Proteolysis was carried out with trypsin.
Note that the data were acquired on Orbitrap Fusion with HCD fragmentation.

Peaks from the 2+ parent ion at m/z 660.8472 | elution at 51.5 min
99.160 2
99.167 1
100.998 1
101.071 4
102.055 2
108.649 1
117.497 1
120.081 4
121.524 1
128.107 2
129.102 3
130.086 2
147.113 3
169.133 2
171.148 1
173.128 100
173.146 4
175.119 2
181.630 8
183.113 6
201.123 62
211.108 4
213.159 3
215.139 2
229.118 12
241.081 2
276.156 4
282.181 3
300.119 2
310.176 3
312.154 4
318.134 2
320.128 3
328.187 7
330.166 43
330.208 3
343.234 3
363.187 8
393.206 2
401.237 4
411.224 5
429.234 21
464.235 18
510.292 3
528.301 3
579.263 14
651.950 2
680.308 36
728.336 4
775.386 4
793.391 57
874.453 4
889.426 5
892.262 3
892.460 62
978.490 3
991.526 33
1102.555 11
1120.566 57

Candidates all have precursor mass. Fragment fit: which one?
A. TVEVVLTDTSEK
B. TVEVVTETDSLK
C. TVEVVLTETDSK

Candidate A. Matched b and y ion counts: 14 for A, 9 for B and 11 for C.

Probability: 0.99
Identified fragments:
102.055 → immonium E
129.102 → y1-H2O
130.086 → y1-NH3
147.113 → y1
173.128 → a2
183.113 → b2-H2O
201.123 → b2
211.108 → VE-H2O internal
213.159 → VL internal
215.139 → LT internal
229.118 → VE internal
276.156 → y2
310.176 → VEV-H2O internal
312.154 → b3-H2O
328.187 → VEV internal
330.166 → b3
363.187 → y3
401.237 → a4
411.224 → b4-H2O
429.234 → b4
464.235 → y4
510.292 → b5-H2O
528.301 → b5
579.263 → y5
680.308 → y6
775.386 → y7-H2O
793.391 → y7
874.453 → y8-H2O
892.460 → y8
991.526 → y9
1102.555 → y10-H2O
1120.566 → y10